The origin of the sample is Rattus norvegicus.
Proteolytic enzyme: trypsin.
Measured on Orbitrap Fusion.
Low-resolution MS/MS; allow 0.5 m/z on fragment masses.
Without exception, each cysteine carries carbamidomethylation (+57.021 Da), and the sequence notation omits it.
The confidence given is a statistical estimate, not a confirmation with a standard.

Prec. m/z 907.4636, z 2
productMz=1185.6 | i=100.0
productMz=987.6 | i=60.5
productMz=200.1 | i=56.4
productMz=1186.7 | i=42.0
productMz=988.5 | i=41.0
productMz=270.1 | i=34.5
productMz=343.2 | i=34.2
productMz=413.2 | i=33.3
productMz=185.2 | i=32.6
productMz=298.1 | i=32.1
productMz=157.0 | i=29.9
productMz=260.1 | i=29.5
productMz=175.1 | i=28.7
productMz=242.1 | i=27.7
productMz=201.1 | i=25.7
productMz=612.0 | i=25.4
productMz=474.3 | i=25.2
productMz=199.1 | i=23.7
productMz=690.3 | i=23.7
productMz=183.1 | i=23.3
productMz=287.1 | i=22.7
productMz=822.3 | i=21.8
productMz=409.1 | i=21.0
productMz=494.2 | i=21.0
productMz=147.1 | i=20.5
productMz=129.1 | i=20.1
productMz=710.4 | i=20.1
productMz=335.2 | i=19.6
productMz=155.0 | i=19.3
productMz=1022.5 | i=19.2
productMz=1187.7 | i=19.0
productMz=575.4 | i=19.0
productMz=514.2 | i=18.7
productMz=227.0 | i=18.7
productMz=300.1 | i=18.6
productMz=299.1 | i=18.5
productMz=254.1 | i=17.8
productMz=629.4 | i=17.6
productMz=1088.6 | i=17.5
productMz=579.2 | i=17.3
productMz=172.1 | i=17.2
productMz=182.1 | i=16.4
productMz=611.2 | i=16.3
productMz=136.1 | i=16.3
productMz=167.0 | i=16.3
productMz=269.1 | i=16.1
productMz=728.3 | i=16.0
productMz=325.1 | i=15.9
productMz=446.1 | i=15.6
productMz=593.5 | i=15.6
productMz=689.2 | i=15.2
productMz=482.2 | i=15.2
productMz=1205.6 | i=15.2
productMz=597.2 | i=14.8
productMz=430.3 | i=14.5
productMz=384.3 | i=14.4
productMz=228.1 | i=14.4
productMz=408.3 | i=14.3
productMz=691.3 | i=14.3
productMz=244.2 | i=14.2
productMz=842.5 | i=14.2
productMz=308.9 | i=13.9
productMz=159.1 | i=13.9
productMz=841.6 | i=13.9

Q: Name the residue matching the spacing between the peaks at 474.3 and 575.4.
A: The gap amounts to 101.1; the matching residue is threonine (T) at residue mass 101.0.

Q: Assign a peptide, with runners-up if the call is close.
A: QASPSGTPTPEADTTLLK [near certain]

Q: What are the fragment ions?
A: y1 = 147.1; y2 = 260.1; y4 = 474.3; y5 = 575.4; y6 = 690.3; y9 = 987.6; y10 = 1088.6; y11 = 1185.6; y11^2 = 593.5; b2 = 200.1; b3 = 287.1; b4 = 384.3; b7 = 629.4; y1-H2O = 129.1; y2-H2O = 242.1; b2-H2O = 182.1; b2-NH3 = 183.1; b3-H2O = 269.1; b3-NH3 = 270.1; b7-H2O = 611.2; a2 = 172.1; y9 iso1 = 988.5; y11 iso1 = 1186.7

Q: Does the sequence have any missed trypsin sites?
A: Missed sites: 0.

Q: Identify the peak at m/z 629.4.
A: m/z 629.4 is b7: the first 7 residues (QASPSGT), charge 1+.

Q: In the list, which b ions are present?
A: b2, b3, b4 and b7.